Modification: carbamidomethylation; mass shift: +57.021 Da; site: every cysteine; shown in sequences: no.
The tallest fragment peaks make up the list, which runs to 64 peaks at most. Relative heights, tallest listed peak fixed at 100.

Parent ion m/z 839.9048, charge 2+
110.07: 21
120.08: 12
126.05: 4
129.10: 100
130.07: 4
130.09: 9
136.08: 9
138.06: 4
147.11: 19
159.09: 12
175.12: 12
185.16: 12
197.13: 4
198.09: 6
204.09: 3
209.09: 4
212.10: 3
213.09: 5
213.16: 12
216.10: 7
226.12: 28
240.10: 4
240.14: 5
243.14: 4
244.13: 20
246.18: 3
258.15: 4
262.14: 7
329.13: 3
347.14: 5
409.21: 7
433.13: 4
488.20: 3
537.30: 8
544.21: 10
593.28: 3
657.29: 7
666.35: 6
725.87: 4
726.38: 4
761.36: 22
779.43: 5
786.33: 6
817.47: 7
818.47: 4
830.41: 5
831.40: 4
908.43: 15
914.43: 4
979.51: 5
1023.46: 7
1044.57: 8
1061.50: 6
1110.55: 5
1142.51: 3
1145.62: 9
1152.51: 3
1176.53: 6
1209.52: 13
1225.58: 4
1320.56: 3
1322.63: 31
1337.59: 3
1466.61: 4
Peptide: [Acetyl]-ADKPDMAEIEKFDK
Match confidence: near certain, 99%
Alternative assignments: nothing close
PTMs: acetylation on the N-terminus
Molecular formula: C73H115N17O26S
Calculated mass: 1677.7920 Da
Error: +1.8 ppm
Share of listed intensity explained: 45%
Bonds covered: 11 of 13
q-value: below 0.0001
Source protein: Thymosin beta-4 (TMSB4, P34032)
Residues: 2-15
Protein's organism: Oryctolagus cuniculus
Order not shown by the fragments: A1-D2, A7-E8
Fragment annotation: 147.11 (y1) | 262.14 (y2) | 409.21 (y3) | 537.30 (y4) | 666.35 (y5) | 779.43 (y6) | 979.51 (y8) | 1110.55 (y9) | 1225.58 (y10) | 1322.63 (y11) | 725.87 (y12²⁺) | 1142.51 (b10) | 129.10 (y1-H2O) | 130.09 (y1-NH3) | 244.13 (y2-H2O) | 831.40 (precursor-NH3²⁺) | 544.21 (internal-PDMAE) | 657.29 (internal-PDMAEI) | 120.08 (immonium F)

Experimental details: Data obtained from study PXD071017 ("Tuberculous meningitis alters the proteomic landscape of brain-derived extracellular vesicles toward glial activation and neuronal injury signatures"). The sample was sourced from Oryctolagus cuniculus. Experimental condition: material: brain-derived extracellular vesicles. Enzymatic digestion was performed using trypsin. Acquisition instrument: Orbitrap Exploris 240.